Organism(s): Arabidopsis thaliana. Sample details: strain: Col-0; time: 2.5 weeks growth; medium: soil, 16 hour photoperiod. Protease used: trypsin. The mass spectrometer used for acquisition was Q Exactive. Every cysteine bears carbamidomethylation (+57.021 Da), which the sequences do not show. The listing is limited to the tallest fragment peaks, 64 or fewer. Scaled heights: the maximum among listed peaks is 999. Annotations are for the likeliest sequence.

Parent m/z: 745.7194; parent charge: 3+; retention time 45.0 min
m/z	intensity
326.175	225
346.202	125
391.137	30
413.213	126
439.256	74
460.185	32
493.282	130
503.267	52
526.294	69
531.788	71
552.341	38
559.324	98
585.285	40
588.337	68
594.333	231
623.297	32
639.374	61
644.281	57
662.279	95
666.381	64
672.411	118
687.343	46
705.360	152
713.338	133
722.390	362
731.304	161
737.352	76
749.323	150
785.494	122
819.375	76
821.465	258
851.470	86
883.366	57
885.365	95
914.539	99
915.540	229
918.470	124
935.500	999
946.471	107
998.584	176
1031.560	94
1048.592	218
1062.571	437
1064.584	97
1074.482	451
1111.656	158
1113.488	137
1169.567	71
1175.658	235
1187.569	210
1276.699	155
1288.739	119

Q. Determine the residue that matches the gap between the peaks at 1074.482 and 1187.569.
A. The step is 113.087; leucine or isoleucine (L/I) has residue mass 113.084 and matches it.

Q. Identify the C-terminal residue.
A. K, lysine.

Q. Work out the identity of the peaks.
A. 326.18 = int. PLD | 346.20 = y3 | 439.26 = int. PLDL | 493.28 = y4 | 552.34 = int. PLDLI | 594.33 = y5 | 644.28 = b7-18 | 662.28 = b7 | 705.36 = y6-17 | 722.39 = y6 | 731.30 = b8-18 | 749.32 = b8 | 821.47 = y7 | 918.47 = y8-17 | 935.50 = y8 | 1031.56 = y9-17 | 1048.59 = y9 | 1074.48 = b11 | 1169.57 = b12-18 | 1187.57 = b12 | 1276.70 = y11

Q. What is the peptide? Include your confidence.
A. ASMGSDLSPLDLINVQTFAQK
Match probability: 99%
Probably mixed in: TVLIM(ox)ELINNIAK (2+), giving 559.32 = y5 | 672.41 = y6 | 785.49 = y7 | 914.54 = y8